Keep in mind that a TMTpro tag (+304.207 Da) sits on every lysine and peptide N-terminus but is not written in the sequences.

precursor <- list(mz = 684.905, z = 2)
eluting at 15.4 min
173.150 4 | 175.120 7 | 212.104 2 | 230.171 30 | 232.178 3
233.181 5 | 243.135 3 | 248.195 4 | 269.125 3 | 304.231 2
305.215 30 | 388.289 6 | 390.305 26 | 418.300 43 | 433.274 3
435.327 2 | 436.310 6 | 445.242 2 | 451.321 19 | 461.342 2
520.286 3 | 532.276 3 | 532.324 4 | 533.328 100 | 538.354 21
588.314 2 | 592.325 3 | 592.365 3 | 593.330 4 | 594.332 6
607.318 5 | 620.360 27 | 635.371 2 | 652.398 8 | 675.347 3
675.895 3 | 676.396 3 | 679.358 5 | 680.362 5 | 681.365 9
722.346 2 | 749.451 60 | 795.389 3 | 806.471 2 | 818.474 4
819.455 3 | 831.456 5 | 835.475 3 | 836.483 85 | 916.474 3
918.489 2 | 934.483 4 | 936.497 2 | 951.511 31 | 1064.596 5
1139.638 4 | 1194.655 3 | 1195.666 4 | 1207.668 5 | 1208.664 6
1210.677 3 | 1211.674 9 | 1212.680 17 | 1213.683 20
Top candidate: LDSPNSK, 0.75
Annotation: [(533.328, "b2"), (836.483, "y5"), (749.451, "y4"), (418.300, "b1"), (951.511, "y6"), (305.215, "tag ion"), (620.360, "b3"), (390.305, "a1"), (538.354, "y2"), (451.321, "y1"), (652.398, "y3"), (831.456, "b5"), (818.474, "y5-18"), (934.483, "y6-17"), (819.455, "y5-17"), (592.365, "a3"), (676.396, "p-17^2"), (675.895, "p-18^2"), (212.104, "int PN"), (635.371, "y3-17"), (918.489, "b6")]

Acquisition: Organism(s): Mus musculus. Sample details: material: heart tissue; fraction: 31. Protein digestion was performed with trypsin. Which instrument and fragmentation? Q Exactive HF and HCD.